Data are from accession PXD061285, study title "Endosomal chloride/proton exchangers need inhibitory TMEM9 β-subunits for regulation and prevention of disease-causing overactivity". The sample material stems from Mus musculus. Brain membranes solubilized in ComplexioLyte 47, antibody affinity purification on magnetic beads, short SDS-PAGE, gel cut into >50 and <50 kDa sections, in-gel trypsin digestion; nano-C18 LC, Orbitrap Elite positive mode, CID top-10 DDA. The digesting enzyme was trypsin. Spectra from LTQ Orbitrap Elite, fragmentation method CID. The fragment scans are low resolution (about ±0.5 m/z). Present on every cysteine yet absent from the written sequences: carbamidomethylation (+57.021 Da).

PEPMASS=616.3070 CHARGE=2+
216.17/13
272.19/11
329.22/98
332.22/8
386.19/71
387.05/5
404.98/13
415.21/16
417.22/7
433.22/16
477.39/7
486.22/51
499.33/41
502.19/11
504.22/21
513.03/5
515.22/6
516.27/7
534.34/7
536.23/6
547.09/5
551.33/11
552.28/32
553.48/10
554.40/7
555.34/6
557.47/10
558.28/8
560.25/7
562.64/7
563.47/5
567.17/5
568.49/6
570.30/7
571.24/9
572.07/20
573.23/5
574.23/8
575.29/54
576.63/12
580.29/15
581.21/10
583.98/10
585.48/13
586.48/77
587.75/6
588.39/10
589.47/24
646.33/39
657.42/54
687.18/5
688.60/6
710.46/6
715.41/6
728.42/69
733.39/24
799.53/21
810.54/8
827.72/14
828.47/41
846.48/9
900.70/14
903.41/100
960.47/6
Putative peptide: [Formyl]-TMATAAASIGGPR [probable, 85%]; else another sequence or form [outside chance, 15%]
Calculated monoisotopic mass: 1230.6027 Da | Share of listed intensity explained: 71% | Protein's organism: Mus musculus | Observed mass: 1230.599 Da | Residues the ladder does not order: M2-A3, P12-R13
Interpreted peaks: 272.19 (y2), 329.22 (y3), 332.22 (b3), 386.19 (y4), 387.05 (y4 isotope), 415.21 (b4-H2O), 433.22 (b4), 486.22 (b5-H2O or y11^2+), 499.33 (y5), 504.22 (b5), 552.28 (y12^2+), 568.49 (y6-H2O), 575.29 (b6), 586.48 (y6), 646.33 (b7), 657.42 (y7), 710.46 (y8-H2O), 715.41 (b8-H2O), 728.42 (y8), 733.39 (b8), 799.53 (y9), 828.47 (b9-H2O), 846.48 (b9), 903.41 (b10), 960.47 (b11)